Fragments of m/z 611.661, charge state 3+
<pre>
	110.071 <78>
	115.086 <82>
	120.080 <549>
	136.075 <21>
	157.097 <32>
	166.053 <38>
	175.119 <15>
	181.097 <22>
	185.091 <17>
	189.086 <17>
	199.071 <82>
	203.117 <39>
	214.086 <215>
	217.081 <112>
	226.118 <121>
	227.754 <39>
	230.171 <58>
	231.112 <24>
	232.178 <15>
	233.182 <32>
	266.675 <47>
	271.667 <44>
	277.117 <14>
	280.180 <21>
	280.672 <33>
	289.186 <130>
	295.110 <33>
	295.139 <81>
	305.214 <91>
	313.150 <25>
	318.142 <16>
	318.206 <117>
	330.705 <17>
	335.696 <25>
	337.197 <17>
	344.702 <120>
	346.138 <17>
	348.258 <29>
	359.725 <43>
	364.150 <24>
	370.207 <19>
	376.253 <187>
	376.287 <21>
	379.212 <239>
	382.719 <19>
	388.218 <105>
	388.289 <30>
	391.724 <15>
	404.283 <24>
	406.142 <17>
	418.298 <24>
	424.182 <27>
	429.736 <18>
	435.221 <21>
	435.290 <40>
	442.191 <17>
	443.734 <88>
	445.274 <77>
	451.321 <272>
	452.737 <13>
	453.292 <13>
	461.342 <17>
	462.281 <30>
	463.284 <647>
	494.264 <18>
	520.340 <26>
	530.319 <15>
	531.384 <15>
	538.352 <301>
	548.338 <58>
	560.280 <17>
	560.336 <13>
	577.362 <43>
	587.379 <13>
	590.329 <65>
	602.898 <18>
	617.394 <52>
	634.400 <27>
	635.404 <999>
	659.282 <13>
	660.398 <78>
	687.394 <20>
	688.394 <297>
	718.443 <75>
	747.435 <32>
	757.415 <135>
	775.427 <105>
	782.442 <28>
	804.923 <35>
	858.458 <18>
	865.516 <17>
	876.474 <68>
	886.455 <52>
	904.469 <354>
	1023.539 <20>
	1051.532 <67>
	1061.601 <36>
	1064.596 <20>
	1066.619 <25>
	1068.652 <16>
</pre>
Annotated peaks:
y1 451.321
y2 538.352
y3 635.404
y3++ 318.206
y4 782.442
y4++ 391.724
b1 376.253
b2 463.284
b3 560.336
b4 688.394
b5 775.427
b6 904.469
b7 1051.532
y2-H2O 520.340
y3-H2O 617.394
y4-CH4SO 718.443
y4-CH4SO++ 359.725
y4-H2O++ 382.719
y5-CH4SO 865.516
b2-H2O 445.274
b5-H2O 757.415
b6-H2O 886.455
a1 348.258
a2 435.290
a4 660.398
a5 747.435
a6 876.474
a7 1023.539
p-CH4SO+++ 590.329
internal-SP-CO 157.097
internal-SP 185.091
internal-SE-CO 189.086
internal-SE-H2O 199.071
internal-SE 217.081
internal-PQ 226.118
internal-EF 277.117
internal-FM(+15.99) 295.110
internal-SPQ-H2O 295.139
internal-SPQ 313.150
internal-SEF-H2O 346.138
internal-SEF 364.150
internal-PQSE 442.191
immonium F 120.080
cleaved tag 305.214
Interpretation: (+304.21)-ASPQSEFM(+15.99)PSK(+304.21) - very high
Formula: C68[13C]14H131N15[15N]4O25S
Calculated monoisotopic mass: 1831.9635 Da
Bonds covered: 10 of 10
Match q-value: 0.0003
Taxon: Homo sapiens
Measured neutral mass: 1831.961 Da

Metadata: The origin of the sample is Homo sapiens. Sample conditions: material: cells. Proteins were digested with trypsin. Fragmentation technique: HCD.